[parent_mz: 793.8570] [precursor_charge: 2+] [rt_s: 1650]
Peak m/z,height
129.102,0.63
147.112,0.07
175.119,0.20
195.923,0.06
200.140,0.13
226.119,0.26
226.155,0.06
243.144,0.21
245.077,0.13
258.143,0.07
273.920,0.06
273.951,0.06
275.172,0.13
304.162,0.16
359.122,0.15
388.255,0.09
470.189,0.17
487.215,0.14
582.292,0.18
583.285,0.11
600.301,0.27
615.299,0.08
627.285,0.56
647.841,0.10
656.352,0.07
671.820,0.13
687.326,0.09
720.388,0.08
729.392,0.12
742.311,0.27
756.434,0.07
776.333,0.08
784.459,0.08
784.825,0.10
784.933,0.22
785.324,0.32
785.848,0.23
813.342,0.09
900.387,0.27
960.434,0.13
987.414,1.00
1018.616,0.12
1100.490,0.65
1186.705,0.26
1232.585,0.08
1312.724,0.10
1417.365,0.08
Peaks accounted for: 175.119 is y1; 304.162 is y2; 627.285 is y5; 742.311 is y6; 813.342 is y7; 900.387 is y8; 987.414 is y9; 1100.490 is y10; 671.820 is y12(2+); 245.077 is b2; 359.122 is b3; 487.215 is b4; 600.301 is b5; 687.326 is b6; 960.434 is b9; 470.189 is b4-NH3; 582.292 is b5-H2O; 243.144 is int NK
Suggested sequence: DENKLSSAN[+0.9840]GHEER
Match confidence: 99%
Modified residues: deamidation on N9
Formula: C62H99N21O28
Precursor mass error: +1.6 ppm
Share of listed intensity explained: 55%
Bond coverage: 10 of 13
Source protein: RNA-binding protein 39 (RBM39, Q14498)
Protein positions: 18-31

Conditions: Organisms in this study: Homo sapiens and Mus musculus. The digestion used trypsin. The mass spectrometer was Q Exactive.